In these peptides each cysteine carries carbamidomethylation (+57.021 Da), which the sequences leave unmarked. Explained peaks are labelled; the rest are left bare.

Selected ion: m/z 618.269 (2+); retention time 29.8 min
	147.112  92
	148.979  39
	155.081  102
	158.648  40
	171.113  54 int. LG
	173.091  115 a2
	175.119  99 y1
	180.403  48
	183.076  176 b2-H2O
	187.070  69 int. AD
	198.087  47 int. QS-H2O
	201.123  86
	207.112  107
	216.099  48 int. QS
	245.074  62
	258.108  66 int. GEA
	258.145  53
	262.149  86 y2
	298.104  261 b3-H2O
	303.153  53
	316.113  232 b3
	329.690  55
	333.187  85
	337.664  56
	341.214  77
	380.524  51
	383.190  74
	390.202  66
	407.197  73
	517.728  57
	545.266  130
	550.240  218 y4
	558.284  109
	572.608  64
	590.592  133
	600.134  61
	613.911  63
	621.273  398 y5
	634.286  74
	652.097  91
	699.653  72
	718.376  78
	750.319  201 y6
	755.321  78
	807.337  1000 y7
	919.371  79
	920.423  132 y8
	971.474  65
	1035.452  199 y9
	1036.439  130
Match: EADLGEACQSR
Chance of being right: 99%
Modifications: only the fixed ones
Formula: C47H78N16O21S
Monoisotopic mass: 1234.5248 Da
Intensity explained: 58%
Backbone bonds with an ion: 8 of 10
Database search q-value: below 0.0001
From protein: Kinesin-like protein KIF24 (KIF24, Q5T7B8)
Stretches of unproven order: E1-A2, C8-Q9

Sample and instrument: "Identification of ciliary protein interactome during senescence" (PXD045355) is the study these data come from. The sample comes from Homo sapiens. Sample details: strain: RPTEC/TERT1; material: renal proximal tubular epithelial cells; genotype: APEX2 only; extract: streptavidin enrichment of biotinylated proteins. The enzyme used for digestion was trypsin. The data come from Q Exactive.